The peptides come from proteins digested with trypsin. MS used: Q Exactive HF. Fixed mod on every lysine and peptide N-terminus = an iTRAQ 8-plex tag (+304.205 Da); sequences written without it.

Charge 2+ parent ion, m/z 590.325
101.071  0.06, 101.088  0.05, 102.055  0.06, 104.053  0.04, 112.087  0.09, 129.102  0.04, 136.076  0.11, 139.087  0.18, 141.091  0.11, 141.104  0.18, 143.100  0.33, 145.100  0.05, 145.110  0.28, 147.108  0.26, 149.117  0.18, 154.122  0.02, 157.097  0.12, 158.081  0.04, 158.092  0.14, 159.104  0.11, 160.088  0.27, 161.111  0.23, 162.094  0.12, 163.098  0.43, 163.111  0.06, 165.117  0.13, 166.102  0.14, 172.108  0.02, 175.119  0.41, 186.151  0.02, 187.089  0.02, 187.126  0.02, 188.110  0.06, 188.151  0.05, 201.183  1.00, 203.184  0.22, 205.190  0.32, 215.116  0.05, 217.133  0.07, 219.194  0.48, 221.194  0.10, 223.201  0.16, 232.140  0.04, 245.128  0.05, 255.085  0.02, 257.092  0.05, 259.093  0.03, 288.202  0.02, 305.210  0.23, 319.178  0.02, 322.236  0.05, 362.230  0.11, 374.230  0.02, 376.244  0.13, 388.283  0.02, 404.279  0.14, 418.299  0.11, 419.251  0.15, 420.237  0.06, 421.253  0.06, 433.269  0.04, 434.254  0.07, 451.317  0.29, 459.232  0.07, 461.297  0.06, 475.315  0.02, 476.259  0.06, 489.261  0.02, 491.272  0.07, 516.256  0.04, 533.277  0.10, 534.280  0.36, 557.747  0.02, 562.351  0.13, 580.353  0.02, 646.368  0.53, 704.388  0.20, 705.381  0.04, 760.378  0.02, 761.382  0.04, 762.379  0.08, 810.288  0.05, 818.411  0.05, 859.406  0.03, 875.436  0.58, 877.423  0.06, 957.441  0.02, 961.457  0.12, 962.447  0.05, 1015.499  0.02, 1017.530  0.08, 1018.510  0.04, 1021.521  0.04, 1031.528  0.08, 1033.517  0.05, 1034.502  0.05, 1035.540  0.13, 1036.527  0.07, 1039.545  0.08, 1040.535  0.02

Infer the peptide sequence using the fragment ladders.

A neutral mass of 1178.635 Da follows from the precursor at m/z 590.325 with charge 2+.

Take water plus a proton (19.018) as the start and read the y series from the C-terminus:
y1 175.119: +156.101 = R
y2 232.140: +57.021 = G
y4 476.259: +244.119 = maybe F + P, or L/I + M; order not shown
y5 533.277: +57.018 = G
y6 646.368: +113.091 = L/I
y7 761.382: +115.014 = D
y8 818.411: +57.029 = G
Last y ion to MH+: 361.23 = G with the terminal +304.21

b series | from N-terminus | start H+ (1.007):
b1 362.230: +361.223 = G with the terminal +304.21
b2 419.251: +57.021 = G
b3 534.280: +115.029 = D
b5 704.388: +170.108 = maybe A + V, or G + L/I; order not shown

Reading, N- to C-terminus: GGDLG(244.119 Da)GR (unresolved stretches are given as masses). Each L may be isoleucine.

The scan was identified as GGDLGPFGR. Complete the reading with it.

244.119: PF, 244.121 by calculation
The whole peptide comes to 1178.635 Da, against 1178.635 measured.

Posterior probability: 0.99
Ions assigned: y6 646.368, y1 175.119, b3 534.280, intact tag 305.210, b5 704.388, b2 419.251, y1-NH3 158.092, b1 362.230, y5 533.277, immonium R-NH3 112.087, y4-NH3 459.232, y4 476.259, y8 818.411, y2-NH3 215.116, y7 761.382, y5-NH3 516.256, y2 232.140